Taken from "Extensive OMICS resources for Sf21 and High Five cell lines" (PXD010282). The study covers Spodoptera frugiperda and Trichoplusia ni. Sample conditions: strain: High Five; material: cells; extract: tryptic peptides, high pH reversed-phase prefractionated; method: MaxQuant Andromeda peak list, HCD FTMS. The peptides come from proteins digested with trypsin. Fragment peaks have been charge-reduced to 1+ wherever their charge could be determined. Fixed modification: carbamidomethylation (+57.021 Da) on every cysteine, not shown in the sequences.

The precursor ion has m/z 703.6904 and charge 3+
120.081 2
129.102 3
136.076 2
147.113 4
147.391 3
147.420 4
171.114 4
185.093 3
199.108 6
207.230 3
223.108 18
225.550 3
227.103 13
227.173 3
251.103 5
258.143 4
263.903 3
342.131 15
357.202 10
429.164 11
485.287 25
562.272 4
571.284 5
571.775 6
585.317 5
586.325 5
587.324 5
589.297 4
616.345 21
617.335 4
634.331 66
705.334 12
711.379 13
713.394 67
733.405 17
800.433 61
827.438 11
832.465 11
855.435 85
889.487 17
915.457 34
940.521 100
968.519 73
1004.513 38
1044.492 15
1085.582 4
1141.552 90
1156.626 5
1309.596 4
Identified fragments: y6 (616.345), y7 +P (713.394), y7++ (357.202), y8 +S (800.433), y9 +D (915.457), y10 +E (1044.492), y11 +P (1141.552), y11++ (571.284), b5 (485.287), b7 +PE (711.379), b9 +SG (855.435), b10 +L (968.519), y11-H2O++ (562.272), b12-NH3++ (589.297), a9 (827.438), a10 (940.521), int(GL) (171.114), int(SP) (185.093), int(PE-CO) (199.108), int(PE) (227.103), int(SGL) (258.143), int(PED) (342.131), int(PEDS) (429.164)
Putative peptide: RGASLPESGLPEDSPPSSLGR 90%
PTMs: none; Formula: C88H145N27O33; Precursor mass error: -0.2 ppm; Explained intensity: 73%; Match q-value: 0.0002; Protein: Active breakpoint cluster region-related protein (LOC113499010, A0A7E5W3B9); Organism: Trichoplusia ni; Observed mass: 2108.049 Da; Residues whose order the peaks leave open: R1-L5, P6-E7, S8-G9, P16-R21